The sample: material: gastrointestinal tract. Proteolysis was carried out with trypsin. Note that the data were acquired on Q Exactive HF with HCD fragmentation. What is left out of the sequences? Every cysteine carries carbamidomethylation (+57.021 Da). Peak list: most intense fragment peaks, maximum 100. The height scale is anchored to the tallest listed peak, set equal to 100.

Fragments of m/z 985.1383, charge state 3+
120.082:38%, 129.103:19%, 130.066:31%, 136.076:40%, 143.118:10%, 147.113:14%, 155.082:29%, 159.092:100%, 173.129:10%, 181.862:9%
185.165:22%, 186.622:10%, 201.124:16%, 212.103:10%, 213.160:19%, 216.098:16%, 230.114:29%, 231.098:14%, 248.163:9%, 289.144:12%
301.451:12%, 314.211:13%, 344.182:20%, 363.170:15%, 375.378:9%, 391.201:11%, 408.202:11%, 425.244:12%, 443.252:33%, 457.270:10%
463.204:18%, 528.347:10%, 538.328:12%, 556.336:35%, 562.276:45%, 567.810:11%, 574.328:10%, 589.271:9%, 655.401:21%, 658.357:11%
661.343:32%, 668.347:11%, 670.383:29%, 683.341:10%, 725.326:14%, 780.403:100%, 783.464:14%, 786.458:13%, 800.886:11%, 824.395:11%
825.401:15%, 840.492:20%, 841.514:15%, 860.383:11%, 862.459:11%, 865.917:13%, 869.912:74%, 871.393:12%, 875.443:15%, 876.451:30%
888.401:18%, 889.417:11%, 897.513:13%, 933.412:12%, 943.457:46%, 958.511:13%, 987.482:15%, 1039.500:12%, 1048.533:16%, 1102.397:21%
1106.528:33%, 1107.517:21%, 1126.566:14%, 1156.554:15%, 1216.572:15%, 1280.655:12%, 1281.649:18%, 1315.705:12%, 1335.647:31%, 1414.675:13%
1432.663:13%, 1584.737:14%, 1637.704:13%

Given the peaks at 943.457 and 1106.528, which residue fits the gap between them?
Taking the difference yields 163.071, in agreement with tyrosine (Y), residue mass 163.063.

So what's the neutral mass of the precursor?
It comes to 2952.393 Da, via (m/z − 1.00728) × 3.

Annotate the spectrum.
683.341 y6 | 780.403 y7 | 943.457 y8 | 1106.528 y9 | 1335.647 y11 | 213.160 b2 | 314.211 b3 | 443.252 b4 | 556.336 b5 | 655.401 b6 | 783.464 b7 | 897.513 b8 | 201.124 y2-H2O | 1216.572 y10-H2O | 425.244 b4-H2O | 538.328 b5-H2O | 1414.675 b13-H2O | 185.165 a2 | 344.182 internal-TEI | 463.204 internal-PNNH | 562.276 internal-PNNHV | 661.343 internal-PNNHVV | 120.082 F immonium | 136.076 Y immonium | 159.092 W immonium

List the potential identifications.
LVTEIVQNGDDFTWTQYYPNNHVVT - 0.99

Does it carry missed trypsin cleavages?
The peptide contains none.

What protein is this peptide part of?
Gastrotropin (fabp6, Q6IMW5), residues 37 to 61.

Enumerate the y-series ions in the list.
y6, y7, y8, y9 and y11.

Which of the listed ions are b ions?
b2, b3, b4, b5, b6, b7 and b8.